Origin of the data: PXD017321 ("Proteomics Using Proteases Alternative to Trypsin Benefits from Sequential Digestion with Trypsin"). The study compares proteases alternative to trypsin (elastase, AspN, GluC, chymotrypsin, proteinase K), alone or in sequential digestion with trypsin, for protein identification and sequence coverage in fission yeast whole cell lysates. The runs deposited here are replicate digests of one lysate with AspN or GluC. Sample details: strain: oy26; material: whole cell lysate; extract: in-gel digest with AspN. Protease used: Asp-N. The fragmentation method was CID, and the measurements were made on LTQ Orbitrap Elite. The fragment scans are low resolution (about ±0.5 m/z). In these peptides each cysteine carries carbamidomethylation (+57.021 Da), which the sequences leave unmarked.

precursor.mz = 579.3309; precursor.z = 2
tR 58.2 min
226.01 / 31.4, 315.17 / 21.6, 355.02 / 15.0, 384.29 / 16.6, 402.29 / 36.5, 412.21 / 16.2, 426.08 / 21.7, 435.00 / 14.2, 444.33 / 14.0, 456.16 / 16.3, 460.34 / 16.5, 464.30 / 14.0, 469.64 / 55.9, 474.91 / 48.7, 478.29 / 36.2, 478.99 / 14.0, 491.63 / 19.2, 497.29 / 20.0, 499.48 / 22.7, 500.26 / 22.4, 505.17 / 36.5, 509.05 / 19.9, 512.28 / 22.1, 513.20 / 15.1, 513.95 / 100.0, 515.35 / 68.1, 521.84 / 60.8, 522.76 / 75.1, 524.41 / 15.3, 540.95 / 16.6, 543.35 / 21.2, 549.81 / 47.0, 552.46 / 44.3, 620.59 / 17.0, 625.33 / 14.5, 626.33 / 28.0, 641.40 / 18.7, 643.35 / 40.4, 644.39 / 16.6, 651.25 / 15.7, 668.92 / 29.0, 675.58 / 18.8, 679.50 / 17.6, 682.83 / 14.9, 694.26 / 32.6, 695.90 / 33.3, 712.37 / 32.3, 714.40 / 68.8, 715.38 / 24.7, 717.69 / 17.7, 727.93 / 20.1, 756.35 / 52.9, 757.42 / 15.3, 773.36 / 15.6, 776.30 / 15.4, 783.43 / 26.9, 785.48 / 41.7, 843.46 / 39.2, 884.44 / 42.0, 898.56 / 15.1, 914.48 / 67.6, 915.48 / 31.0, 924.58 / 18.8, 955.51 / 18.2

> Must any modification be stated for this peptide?
No, none to report.

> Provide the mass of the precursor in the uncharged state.
The value is 1156.647 Da, the product of (m/z − 1.00728) and 2.

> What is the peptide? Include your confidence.
DKAEAQLKAAL
Estimated probability: 0.99

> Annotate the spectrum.
226.01 (b2-H2O+), 315.17 (b3+), 384.29 (y4-H2O+), 402.29 (y4+), 426.08 (b4-H2O+), 478.29 (b9++), 497.29 (b5-H2O+ or y5-H2O+), 513.95 (b10++), 515.35 (y5+), 521.84 (y10++), 625.33 (b6-H2O+ or y6-H2O+), 626.33 (y6-NH3+ or b6-NH3+), 643.35 (y6+), 644.39 (y6+ iso1), 714.40 (y7+), 715.38 (y7+ iso1), 756.35 (b7+), 757.42 (b7+ iso1), 843.46 (y8+), 884.44 (b8+), 914.48 (y9+), 915.48 (y9+ iso1), 955.51 (b9+)